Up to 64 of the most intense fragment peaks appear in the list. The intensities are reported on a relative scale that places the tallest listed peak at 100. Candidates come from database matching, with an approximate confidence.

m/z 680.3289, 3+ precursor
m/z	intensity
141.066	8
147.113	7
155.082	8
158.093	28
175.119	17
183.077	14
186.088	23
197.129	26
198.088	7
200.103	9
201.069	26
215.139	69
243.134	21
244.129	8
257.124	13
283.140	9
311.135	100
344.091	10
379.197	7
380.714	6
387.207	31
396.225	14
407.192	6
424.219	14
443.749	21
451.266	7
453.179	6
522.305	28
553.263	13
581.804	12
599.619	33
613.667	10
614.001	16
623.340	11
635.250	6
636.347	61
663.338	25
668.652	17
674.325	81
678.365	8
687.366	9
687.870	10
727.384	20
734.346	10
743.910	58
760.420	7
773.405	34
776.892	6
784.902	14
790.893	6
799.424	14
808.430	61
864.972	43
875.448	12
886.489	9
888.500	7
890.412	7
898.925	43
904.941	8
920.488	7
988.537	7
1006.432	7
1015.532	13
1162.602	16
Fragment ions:
  175.119 y1
  451.266 y3
  522.305 y4
  636.347 y5
  773.405 y6
  387.207 y6^2+
  886.489 y7
  443.749 y7^2+
  1015.532 y8
  1162.602 y9
  581.804 y9^2+
  663.338 y10^2+
  727.384 y11^2+
  784.902 y12^2+
  898.925 y13^2+
  599.619 y13^3+
  243.134 b2
  158.093 y1-17
  890.412 y13-17^2+
  453.179 b3-18
  1006.432 b7-18
  215.139 a2
  674.325 precursor-18^3+
  186.088 int. NA
  244.129 int. DK
  344.091 int. C(+125.05)D
  407.192 int. DKY
  553.263 int. YFEL
  635.250 int. C(+125.05)DKY
Best match: EIC(+125.05)DKYFELHNAIYR
How sure: high, 99%
Could also be: none found
Mods: N-ethylmaleimide on C3
Molecular formula: C93H135N23O27S
Calculated monoisotopic mass: 2037.9618 Da
Precursor mass error: +1.5 ppm
Backbone bonds with an ion: 12 of 14
From protein: Methionine--tRNA ligase, cytoplasmic (MetRS, A1ZBE9)
Position in protein: 321-335
Organism: Drosophila melanogaster

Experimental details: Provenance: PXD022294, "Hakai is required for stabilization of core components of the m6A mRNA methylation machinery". Organism of origin: Drosophila melanogaster. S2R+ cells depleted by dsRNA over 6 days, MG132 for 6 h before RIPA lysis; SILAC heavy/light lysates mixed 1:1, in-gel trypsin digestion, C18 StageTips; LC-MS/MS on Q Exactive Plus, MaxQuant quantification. The sample: strain: S2R+; material: cells; genotype: control knockdown (lacZ dsRNA). The peptides result from digestion with trypsin. Instrument: Q Exactive Plus (fragmentation by HCD).